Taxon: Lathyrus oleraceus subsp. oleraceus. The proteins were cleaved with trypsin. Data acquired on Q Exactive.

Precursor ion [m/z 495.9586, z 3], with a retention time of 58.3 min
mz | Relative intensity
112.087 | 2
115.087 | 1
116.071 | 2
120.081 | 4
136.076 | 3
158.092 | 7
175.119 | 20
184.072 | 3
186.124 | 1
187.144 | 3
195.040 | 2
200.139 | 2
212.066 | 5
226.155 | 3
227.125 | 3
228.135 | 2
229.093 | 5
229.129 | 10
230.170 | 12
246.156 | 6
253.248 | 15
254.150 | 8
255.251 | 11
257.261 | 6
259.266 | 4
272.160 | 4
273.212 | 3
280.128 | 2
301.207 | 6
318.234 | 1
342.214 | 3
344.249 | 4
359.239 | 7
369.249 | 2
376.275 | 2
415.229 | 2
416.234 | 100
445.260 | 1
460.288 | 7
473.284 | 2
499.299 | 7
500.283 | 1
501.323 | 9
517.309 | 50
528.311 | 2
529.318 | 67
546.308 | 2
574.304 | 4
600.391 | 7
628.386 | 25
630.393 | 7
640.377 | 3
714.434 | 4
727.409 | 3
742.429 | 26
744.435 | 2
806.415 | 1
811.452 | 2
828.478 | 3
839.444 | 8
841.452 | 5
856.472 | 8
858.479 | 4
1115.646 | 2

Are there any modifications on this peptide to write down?
Yes, the peptide is modified: a TMT 6/10/11-plex tag on the N-terminus.

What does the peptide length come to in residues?
Peptide length = 12 residues.

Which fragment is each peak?
- 112.087: immonium R-NH3
- 158.092: y1-NH3+
- 175.119: y1+
- 200.139: int. NL-CO
- 228.135: int. NL
- 229.093: int. NN
- 229.129: y2-NH3+
- 230.170: cleaved tag
- 246.156: y2+
- 254.150: int. LGT-H2O
- 272.160: int. LGT
- 273.212: a1+
- 301.207: b1+
- 342.214: y3-NH3+
- 359.239: y3+
- 416.234: b2+
- 460.288: y4+
- 499.299: y5-H2O+
- 500.283: y5-NH3+
- 501.323: a3+
- 517.309: y5+
- 529.318: b3+
- 600.391: a4+
- 628.386: b4+
- 630.393: y6+
- 714.434: a5+
- 727.409: y7-NH3+
- 742.429: b5+
- 744.435: y7+
- 828.478: a6+
- 839.444: b6-NH3+
- 841.452: y8-NH3+
- 856.472: b6+
- 858.479: y8+

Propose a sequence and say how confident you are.
1. [TMT6plex]-ADLVNNLGTIAR [0.99]

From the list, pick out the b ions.
b1, b2, b3, b4, b5 and b6.

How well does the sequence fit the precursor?
Calculated m/z 495.9577 implies an error of +1.7 ppm.

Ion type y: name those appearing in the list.
y1, y2, y3, y4, y5, y6, y7 and y8.

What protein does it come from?
Heat shock cognate protein 80 (KIW84_020137, A0A9D4Y8V2, Pisum sativum), residues 88 to 99 (other genes whose proteins hold it: 2).